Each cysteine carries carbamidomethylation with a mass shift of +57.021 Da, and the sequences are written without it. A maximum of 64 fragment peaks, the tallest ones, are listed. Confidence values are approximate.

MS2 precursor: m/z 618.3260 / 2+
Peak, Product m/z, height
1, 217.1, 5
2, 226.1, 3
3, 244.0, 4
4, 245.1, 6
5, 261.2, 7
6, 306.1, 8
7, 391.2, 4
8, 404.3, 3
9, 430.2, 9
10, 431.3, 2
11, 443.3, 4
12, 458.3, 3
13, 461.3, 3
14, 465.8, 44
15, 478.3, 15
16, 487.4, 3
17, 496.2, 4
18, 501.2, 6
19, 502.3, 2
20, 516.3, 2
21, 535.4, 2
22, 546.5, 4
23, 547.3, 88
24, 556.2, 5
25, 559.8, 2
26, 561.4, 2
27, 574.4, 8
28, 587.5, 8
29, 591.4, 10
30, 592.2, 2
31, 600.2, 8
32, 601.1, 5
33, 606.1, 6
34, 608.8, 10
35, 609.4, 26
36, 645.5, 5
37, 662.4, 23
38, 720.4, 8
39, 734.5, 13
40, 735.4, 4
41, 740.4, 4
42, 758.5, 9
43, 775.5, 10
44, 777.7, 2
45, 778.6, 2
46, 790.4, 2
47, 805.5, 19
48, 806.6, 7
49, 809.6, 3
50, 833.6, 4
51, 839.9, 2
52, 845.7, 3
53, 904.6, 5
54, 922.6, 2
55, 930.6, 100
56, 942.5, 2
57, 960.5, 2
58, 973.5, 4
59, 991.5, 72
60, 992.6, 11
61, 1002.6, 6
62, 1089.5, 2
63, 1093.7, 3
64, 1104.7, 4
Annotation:
404.3  y4+
535.4  y5+
720.4  y7+
833.6  y8+
930.6  y9+
465.8  y9++
1093.7  y10+
547.3  y10++
306.1  b3+
516.3  b5+
1002.6  b10+
1089.5  b11+
217.1  y2-NH3+
609.4  precursor-H2O++
ID: AAYPINAMGISK, 0.98
Mods: none
Formula: C55H90N14O16S
Calculated mass: 1234.6380 Da
Error: -0.4 ppm
Matched intensity: 46%
Cleavages seen: 8 of 11
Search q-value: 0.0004
Protein's organism: Staphylococcus aureus
Order not fixed by the main ion series: N6-A7, G9-I10

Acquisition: The material is from Staphylococcus aureus subsp. aureus str. Newman. The proteins were cleaved with trypsin. Fragmentation used: CID. Fragment masses are of low resolution, good to about 0.5 m/z.